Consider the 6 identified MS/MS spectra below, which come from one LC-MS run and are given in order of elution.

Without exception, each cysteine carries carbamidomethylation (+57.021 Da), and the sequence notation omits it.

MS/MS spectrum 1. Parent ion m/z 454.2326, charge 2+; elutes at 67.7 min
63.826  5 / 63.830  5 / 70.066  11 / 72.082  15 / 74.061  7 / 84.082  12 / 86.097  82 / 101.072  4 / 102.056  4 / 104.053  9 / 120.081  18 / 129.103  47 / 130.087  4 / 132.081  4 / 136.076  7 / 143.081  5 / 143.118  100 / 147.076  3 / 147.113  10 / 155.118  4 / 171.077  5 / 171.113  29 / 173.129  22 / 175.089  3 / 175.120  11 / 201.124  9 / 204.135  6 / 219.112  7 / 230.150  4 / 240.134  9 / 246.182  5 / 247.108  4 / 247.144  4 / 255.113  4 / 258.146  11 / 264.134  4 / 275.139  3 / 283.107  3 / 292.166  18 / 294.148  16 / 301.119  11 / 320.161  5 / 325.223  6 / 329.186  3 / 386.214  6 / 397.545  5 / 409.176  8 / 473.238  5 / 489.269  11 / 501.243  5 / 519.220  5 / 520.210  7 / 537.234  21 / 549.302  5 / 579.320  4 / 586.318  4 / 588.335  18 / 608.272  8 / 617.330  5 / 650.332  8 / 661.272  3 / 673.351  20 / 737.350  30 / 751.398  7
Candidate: GLSIQDM(+15.99)K
Certainty: very high, 99%
Mass error: +2.8 ppm
Order taken from the database: G1-L2
Labelled peaks: 143.118 -> a2; 86.097 -> imm L/I; 129.103 -> y1-H2O; 737.350 -> y6; 171.113 -> b2; 173.129 -> int LS-CO; 537.234 -> y4; 673.351 -> y6-CH4SO; 294.148 -> y2; 84.082 -> imm K-NH3; 258.146 -> b3; 147.113 -> y1; 201.124 -> int LS; 240.134 -> b3-H2O; 104.053 -> imm M; 409.176 -> y3; 520.210 -> y4-NH3; 473.238 -> y4-CH4SO; 519.220 -> y4-H2O; 586.318 -> y5-CH4SO; 230.150 -> a3; 101.072 -> imm Q; 130.087 -> y1-NH3

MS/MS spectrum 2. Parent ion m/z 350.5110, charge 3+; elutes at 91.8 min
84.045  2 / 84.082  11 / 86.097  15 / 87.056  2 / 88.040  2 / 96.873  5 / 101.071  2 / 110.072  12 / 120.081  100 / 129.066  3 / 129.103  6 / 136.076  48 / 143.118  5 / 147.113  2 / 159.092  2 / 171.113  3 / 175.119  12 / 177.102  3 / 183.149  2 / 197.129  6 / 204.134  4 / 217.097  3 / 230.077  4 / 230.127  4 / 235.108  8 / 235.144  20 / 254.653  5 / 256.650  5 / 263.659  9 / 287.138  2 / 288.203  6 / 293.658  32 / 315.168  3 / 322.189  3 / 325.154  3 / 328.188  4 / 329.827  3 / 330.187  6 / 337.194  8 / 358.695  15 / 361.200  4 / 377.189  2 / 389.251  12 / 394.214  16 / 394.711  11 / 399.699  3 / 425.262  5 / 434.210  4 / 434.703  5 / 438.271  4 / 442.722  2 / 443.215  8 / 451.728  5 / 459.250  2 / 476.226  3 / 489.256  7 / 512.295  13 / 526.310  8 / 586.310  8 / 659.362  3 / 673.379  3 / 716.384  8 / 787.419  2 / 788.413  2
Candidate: FNDFHTLR
Certainty: very high, 99%
Mass error: +2.0 ppm
Order taken from the database: none
Labelled peaks: 120.081 -> imm F; 86.097 -> imm L/I; 175.119 -> y1; 389.251 -> y3; 110.072 -> imm H; 394.711 -> y6++; 263.659 -> y4++; 443.215 -> y7-NH3++; 526.310 -> y4; 337.194 -> y5++; 288.203 -> y2; 254.653 -> y4-H2O++; 451.728 -> y7++; 328.188 -> y5-H2O++; 230.077 -> int ND; 673.379 -> y5; 788.413 -> y6; 87.056 -> imm N; 442.722 -> y7-H2O++; 88.040 -> imm D

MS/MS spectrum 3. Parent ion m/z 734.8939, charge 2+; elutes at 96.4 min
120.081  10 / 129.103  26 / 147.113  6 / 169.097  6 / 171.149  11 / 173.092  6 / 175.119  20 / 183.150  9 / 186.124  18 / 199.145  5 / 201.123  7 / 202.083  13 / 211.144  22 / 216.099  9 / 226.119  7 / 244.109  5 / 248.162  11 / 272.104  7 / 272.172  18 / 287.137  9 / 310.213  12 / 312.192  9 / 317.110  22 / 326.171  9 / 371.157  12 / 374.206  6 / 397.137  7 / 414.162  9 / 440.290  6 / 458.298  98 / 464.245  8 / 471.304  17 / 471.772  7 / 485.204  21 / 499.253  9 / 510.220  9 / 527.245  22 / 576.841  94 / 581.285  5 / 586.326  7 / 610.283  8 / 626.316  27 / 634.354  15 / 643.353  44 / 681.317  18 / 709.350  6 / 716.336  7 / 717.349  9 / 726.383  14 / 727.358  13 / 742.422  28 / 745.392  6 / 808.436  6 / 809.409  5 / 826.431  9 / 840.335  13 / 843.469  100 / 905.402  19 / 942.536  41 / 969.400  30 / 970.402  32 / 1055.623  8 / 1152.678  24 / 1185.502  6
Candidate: SNDPLVTVGDAKPR
Certainty: very high, 99%
Mass error: +3.5 ppm
Order taken from the database: S1-N2, A11-K12
Labelled peaks: 843.469 -> y8; 576.841 -> y11++; 643.353 -> y6; 942.536 -> y9; 742.422 -> y7; 626.316 -> b6; 1152.678 -> y11; 527.245 -> b5; 317.110 -> b3; 211.144 -> int PL; 175.119 -> y1; 272.172 -> y2; 471.304 -> y4; 634.354 -> y12++; 726.383 -> parent-NH3++; 727.358 -> b7; 202.083 -> b2; 310.213 -> int PLV; 826.431 -> b8; 183.150 -> int PL-CO; 510.220 -> b5-NH3; 414.162 -> b4; 499.253 -> a5; 326.171 -> int DPL; 1055.623 -> y10; 586.326 -> y5; 471.772 -> y9++; 397.137 -> b4-NH3; 201.123 -> int VT; 709.350 -> b7-H2O; 809.409 -> b8-NH3

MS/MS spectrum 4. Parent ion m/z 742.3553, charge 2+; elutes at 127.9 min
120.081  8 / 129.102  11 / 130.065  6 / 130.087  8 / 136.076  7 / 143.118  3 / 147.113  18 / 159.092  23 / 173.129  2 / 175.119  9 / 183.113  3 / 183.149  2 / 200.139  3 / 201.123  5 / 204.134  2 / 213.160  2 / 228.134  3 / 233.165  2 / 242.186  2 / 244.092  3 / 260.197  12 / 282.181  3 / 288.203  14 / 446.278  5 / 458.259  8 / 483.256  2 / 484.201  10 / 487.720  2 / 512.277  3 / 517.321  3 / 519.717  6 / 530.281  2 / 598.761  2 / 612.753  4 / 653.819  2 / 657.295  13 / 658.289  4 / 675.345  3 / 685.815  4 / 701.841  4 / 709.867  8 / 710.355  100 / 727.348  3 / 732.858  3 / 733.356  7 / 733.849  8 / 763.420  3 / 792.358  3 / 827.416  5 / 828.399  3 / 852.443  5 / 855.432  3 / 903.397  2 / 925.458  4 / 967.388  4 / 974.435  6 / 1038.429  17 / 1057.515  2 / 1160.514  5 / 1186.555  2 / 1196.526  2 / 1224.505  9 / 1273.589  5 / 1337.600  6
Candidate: RGGSPSDYM(+15.99)AWLK
Certainty: high, 90%
Mass error: +2.4 ppm
Order taken from the database: R1-D7, Y8-M9
Labelled peaks: 710.355 -> parent-CH4SO++; 159.092 -> imm W; 147.113 -> y1; 1038.429 -> b10; 657.295 -> b7; 260.197 -> y2; 129.102 -> y1-H2O; 484.201 -> b9++; 1224.505 -> b11; 733.849 -> parent-NH3++; 130.087 -> y1-NH3; 136.076 -> imm Y; 733.356 -> parent-H2O++; 519.717 -> b10++; 974.435 -> b10-CH4SO; 1337.600 -> b12; 1160.514 -> b11-CH4SO; 1273.589 -> b12-CH4SO; 827.416 -> y6; 446.278 -> y3; 612.753 -> b11++; 967.388 -> b9; 517.321 -> y4; 903.397 -> b9-CH4SO; 242.186 -> y2-H2O; 598.761 -> y10-NH3++; 1196.526 -> y10-NH3

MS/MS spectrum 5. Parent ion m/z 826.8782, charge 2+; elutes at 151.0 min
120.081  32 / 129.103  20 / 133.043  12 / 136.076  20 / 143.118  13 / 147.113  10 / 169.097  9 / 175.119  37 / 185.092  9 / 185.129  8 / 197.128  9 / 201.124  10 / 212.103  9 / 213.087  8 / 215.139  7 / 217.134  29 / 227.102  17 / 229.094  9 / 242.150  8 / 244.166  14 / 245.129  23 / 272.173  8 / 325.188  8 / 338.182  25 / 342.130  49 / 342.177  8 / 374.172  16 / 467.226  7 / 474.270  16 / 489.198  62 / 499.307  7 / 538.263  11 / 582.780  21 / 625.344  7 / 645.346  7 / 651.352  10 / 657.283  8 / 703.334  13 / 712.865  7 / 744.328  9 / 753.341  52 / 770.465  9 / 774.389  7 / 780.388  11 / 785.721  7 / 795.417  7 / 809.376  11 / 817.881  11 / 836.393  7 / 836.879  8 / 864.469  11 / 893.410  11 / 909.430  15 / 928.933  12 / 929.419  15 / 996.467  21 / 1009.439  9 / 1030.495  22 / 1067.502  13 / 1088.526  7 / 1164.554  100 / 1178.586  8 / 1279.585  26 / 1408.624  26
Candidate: FPEDPASEELAEYR
Certainty: very high, 99%
Mass error: +3.2 ppm
Order taken from the database: none
Labelled peaks: 1164.554 -> y10; 489.198 -> b4; 753.341 -> y13++; 342.130 -> int PED; 175.119 -> y1; 120.081 -> imm F; 217.134 -> a2; 1408.624 -> y12; 1279.585 -> y11; 338.182 -> y2; 245.129 -> b2; 996.467 -> y8; 582.780 -> y10++; 136.076 -> imm Y; 227.102 -> int PE; 374.172 -> b3; 909.430 -> y7; 1067.502 -> y9; 538.263 -> y4; 780.388 -> y6; 651.352 -> y5; 169.097 -> int PA; 185.092 -> int DP-CO; 213.087 -> int DP; 185.129 -> int LA; 657.283 -> b6; 467.226 -> y3

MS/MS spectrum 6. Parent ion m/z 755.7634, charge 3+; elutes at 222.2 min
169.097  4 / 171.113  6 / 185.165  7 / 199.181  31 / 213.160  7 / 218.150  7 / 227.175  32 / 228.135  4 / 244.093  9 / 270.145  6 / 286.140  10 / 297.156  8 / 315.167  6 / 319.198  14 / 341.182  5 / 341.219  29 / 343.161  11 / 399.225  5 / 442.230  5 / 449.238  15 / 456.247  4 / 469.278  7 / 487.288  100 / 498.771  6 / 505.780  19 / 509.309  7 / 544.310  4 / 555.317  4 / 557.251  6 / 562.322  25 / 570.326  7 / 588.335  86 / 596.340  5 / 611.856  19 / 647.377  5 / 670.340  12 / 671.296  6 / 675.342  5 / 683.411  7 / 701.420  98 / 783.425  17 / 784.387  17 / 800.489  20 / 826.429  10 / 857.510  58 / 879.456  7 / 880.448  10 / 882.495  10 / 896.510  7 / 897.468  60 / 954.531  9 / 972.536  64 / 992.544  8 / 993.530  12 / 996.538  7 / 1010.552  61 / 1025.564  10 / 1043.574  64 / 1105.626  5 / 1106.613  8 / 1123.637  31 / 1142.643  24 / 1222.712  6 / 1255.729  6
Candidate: LLNPASTEALLVADGVLTPATAK
Certainty: very high, 99%
Mass error: +2.5 ppm
Order taken from the database: P4-A5, T7-E8, P19-A20, A22-K23
Labelled peaks: 487.288 -> y5; 701.420 -> y7; 588.335 -> y6; 972.536 -> y10; 1043.574 -> y11; 1010.552 -> b10; 897.468 -> b9; 857.510 -> y9; 227.175 -> b2; 199.181 -> a2; 1123.637 -> b11; 341.219 -> b3; 1142.643 -> y12; 800.489 -> y8; 319.198 -> y3; 993.530 -> b10-NH3; 343.161 -> int VADG; 880.448 -> b9-NH3; 1025.564 -> y11-H2O; 286.140 -> int VAD; 826.429 -> b8; 954.531 -> y10-H2O; 244.093 -> int ADG; 992.544 -> b10-H2O; 1106.613 -> b11-NH3; 213.160 -> int LV; 683.411 -> y7-H2O; 879.456 -> b9-H2O; 469.278 -> y5-H2O; 185.165 -> int LV-CO; 218.150 -> y2; 509.309 -> b5; 570.326 -> y6-H2O; 1255.729 -> y13; 171.113 -> int VA; 270.145 -> int TPA; 1222.712 -> b12; 596.340 -> b6; 399.225 -> int LVAD; 1105.626 -> b11-H2O; 341.182 -> int PATA; 169.097 -> int PA; 228.135 -> int LN

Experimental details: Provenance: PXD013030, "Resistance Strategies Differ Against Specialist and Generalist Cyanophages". Sample details: organism: Synechococcus; treatment: cyanophage infection. Proteins were digested with trypsin. Instrument used: Q Exactive. Fragmentation used: HCD.